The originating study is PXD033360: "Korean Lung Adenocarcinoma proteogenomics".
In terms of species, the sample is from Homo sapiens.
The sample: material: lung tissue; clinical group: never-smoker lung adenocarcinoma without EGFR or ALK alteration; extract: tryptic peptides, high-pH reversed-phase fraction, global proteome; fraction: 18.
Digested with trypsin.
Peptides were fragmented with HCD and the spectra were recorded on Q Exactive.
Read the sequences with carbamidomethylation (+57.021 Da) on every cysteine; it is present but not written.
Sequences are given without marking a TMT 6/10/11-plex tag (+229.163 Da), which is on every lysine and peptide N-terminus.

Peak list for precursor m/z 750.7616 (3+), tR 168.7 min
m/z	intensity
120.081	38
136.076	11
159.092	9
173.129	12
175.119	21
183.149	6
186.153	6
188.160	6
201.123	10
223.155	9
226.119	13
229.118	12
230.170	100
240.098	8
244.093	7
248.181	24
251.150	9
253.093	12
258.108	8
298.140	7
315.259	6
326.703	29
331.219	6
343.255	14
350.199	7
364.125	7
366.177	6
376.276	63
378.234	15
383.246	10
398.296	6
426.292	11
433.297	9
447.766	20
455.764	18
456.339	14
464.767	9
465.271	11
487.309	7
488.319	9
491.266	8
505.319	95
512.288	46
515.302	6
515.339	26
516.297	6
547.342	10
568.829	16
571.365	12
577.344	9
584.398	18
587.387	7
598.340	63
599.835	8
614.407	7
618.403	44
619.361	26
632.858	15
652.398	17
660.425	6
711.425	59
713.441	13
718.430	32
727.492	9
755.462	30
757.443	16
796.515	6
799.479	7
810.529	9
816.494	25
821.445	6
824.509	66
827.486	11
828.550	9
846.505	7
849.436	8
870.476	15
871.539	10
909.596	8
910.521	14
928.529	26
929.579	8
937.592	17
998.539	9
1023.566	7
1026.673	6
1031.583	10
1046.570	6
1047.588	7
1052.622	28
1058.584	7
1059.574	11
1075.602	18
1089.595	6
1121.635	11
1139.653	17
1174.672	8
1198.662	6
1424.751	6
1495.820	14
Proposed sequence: PVGDLLIDSLQDHIEK - 65% / PVGDLLIDSLQDHLEK - 30%
Precursor neutral mass: 2249.263 Da
Explained peaks, assuming the first: whole tag (230.170), y2 (505.319), b6 (824.509), b4 (598.340), y1 (376.276), b5 (711.425), y3 (618.403), y4 (755.462), b8 (1052.622), b7 (937.592), b9 (1139.653), y4^2 (378.234), b12 (1495.820), b2 (426.292), b9-H2O (1121.635), y6 (998.539), a7 (909.596), y6-NH3^2 (491.266), y8^2 (599.835), y2-H2O (487.309), internal DHI (366.177), y8 (1198.662), a2 (398.296), a6 (796.515)